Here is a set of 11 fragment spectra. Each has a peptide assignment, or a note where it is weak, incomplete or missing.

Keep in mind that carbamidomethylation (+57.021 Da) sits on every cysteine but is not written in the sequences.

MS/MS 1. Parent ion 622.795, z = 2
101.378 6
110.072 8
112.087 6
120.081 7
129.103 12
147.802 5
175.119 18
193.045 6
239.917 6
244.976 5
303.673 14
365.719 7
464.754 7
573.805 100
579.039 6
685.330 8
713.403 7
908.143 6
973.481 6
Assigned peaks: nothing assigned
Best candidate: none found

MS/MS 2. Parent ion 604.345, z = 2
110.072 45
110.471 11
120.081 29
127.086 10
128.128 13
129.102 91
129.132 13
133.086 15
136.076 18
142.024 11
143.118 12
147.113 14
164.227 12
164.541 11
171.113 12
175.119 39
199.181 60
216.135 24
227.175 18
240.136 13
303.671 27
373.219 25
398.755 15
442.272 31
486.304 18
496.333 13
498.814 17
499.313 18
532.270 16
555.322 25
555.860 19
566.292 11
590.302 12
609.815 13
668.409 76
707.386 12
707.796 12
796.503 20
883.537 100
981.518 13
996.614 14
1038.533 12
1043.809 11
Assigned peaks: {"175.12": "y1", "199.18": "a2", "216.14": "internal SK", "227.18": "b2", "373.22": "y3", "398.76": "y7-98^2+", "442.27": "y8-98^2+", "486.30": "y4", "498.81": "y9-98^2+", "499.31": "y9-98^2+ iso1", "555.32": "y5-98", "668.41": "y6-98", "796.50": "y7-98", "883.54": "y8-98", "981.52": "y8", "996.61": "y9-98"}
Best candidate: ILSKLS[Phospho]LPTR
Conf.: 0.99
Competing matches: nothing close

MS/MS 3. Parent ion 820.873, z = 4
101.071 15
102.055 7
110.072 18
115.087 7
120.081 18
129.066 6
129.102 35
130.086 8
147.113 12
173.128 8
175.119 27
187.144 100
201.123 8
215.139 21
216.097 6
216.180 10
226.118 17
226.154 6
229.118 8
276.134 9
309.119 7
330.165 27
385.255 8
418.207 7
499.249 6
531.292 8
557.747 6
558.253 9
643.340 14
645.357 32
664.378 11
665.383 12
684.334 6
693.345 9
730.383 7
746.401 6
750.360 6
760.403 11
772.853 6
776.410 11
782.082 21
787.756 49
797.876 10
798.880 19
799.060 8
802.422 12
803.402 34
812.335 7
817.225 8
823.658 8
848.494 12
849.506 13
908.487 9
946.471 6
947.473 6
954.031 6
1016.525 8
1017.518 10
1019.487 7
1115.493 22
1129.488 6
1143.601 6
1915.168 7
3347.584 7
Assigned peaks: nothing assigned
Best candidate: not identified

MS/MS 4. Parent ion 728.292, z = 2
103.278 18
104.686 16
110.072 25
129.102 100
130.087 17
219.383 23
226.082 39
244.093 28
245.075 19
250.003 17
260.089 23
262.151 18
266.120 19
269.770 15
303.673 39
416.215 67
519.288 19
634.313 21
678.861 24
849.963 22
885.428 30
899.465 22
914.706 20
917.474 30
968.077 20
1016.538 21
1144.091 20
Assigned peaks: nothing assigned
Best candidate: unknown

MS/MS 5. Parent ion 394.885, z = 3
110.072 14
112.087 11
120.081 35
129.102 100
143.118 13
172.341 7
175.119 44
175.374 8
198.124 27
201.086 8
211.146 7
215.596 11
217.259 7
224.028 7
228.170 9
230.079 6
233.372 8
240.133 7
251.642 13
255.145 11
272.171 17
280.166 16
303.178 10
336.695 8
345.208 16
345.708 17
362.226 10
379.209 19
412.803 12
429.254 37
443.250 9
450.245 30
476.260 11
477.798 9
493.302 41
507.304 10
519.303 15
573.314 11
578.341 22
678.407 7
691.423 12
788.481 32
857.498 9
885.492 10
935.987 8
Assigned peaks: {"112.09": "immonium R-17", "120.08": "immonium F", "175.12": "y1", "211.15": "b2-17", "228.17": "b2", "303.18": "y2", "362.23": "parent-98^3+", "429.25": "y7-98^2+", "450.25": "y3", "493.30": "y8-98^2+", "578.34": "y4", "691.42": "y5", "788.48": "y6", "857.50": "y7-98"}
Best candidate: VKS[Phospho]PLKFQR
Conf.: 0.99
Competing matches: nothing close

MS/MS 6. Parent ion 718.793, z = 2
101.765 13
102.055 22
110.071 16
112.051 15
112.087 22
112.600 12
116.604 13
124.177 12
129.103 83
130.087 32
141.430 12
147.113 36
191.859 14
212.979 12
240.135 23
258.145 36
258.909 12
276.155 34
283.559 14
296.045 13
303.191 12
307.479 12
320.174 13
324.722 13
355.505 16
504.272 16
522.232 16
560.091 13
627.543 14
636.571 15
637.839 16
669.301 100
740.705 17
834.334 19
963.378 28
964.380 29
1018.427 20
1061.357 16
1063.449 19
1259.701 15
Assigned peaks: nothing assigned
Best candidate: unknown

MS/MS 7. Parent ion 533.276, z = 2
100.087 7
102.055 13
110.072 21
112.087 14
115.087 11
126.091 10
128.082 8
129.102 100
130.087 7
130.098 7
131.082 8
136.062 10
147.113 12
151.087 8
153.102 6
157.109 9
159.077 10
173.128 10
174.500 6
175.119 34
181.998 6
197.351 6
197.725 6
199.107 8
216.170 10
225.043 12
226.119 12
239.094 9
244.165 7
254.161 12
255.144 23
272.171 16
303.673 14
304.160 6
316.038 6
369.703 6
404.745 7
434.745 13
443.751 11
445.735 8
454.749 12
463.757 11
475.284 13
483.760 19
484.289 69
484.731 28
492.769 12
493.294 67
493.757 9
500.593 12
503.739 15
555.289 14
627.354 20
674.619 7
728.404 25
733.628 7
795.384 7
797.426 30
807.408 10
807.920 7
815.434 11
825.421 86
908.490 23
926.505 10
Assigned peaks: nothing assigned
Best candidate: unassigned

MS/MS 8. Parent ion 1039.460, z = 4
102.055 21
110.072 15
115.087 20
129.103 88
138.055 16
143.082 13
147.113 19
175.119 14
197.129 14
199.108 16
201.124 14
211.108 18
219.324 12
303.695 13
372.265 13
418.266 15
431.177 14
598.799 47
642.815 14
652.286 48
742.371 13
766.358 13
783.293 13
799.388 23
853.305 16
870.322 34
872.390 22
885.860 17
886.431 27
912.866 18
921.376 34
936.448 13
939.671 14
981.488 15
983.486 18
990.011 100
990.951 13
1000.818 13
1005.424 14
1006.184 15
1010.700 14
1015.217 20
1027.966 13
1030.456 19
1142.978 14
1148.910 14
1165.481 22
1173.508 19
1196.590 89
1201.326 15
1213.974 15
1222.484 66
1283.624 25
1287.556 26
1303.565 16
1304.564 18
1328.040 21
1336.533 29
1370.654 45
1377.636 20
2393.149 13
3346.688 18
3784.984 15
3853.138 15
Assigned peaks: nothing assigned
Best candidate: no confident match

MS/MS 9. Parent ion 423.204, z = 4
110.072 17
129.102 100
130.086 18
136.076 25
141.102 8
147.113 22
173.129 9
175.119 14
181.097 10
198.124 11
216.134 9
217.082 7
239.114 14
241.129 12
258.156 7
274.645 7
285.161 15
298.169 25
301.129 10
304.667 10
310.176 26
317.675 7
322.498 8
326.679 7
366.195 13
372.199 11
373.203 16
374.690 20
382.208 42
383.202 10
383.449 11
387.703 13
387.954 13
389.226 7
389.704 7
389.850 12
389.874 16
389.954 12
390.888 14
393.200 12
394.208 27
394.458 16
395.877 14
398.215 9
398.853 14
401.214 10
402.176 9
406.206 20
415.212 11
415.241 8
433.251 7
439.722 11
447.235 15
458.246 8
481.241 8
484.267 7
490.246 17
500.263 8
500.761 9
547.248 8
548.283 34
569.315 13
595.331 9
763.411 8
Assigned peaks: {"110.07": "immonium H", "129.10": "y1-18", "130.09": "y1-17", "136.08": "immonium Y", "147.11": "y1", "241.13": "b2-17", "258.16": "b2", "274.65": "y4^2+", "310.18": "y2", "373.20": "y6-18^2+", "382.21": "y6^2+", "398.22": "b4-98", "402.18": "internal THY", "415.21": "b8-98^2+", "439.72": "y7^2+", "447.24": "y3", "481.24": "y8-18^2+", "490.25": "y8^2+", "548.28": "y4", "763.41": "y6"}
Best candidate: TRGT[Phospho]SKTDSKTHYK
Conf.: 0.50
Competing matches: TRGTS[Phospho]KTDSKTHYK - 0.30; TRGTSKT[Phospho]DSKTHYK - 0.15
Positional isomers that this scan does not fully resolve.

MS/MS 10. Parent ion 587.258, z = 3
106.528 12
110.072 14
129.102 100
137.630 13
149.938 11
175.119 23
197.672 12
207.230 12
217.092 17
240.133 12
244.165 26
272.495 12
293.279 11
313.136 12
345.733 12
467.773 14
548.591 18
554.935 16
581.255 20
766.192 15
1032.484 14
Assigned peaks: nothing assigned
Best candidate: no peptide assigned

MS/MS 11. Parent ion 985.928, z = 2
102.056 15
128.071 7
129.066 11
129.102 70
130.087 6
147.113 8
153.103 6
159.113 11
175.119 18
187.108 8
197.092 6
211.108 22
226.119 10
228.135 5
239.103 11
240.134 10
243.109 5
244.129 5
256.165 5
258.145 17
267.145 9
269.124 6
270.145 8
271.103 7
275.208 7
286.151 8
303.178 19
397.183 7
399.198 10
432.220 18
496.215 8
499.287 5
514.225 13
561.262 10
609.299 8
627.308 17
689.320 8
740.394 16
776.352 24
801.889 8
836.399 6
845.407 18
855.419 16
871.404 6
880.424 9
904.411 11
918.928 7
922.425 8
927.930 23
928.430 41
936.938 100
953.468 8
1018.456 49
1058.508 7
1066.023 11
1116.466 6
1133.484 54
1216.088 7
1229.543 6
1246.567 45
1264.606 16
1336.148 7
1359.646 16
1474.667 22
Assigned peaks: {"102.06": "immonium E", "175.12": "y1", "243.11": "internal NQ", "244.13": "internal KD", "271.10": "b4-98", "286.15": "y2-17", "303.18": "y2", "399.20": "b5-98", "432.22": "y3", "514.23": "b6-98", "561.26": "y4", "627.31": "b7-98", "689.32": "y5", "740.39": "b8-98", "776.35": "y6", "801.89": "y13^2+", "836.40": "y14-18^2+", "845.41": "y14^2+", "855.42": "b9-98", "904.41": "y7", "936.94": "parent-98^2+", "1018.46": "y8", "1133.48": "y9", "1229.54": "y10-17", "1246.57": "y10", "1359.65": "y11", "1474.67": "y12"}
Best candidate: GGS[Phospho]SKDLLDNQSQEEQR
Conf.: 0.55
Competing matches: GGSS[Phospho]KDLLDNQSQEEQR - 0.45
Positional isomers that this scan does not fully resolve.

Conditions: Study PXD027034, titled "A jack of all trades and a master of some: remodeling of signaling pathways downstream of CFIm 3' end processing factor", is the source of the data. Origin (species): Homo sapiens. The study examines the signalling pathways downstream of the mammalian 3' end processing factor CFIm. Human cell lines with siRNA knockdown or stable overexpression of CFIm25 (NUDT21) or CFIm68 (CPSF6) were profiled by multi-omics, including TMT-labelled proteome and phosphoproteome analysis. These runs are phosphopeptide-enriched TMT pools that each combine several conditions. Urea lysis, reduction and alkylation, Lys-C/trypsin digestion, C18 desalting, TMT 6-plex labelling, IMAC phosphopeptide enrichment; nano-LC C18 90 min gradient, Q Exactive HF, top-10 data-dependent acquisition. The instrument was Q Exactive HF.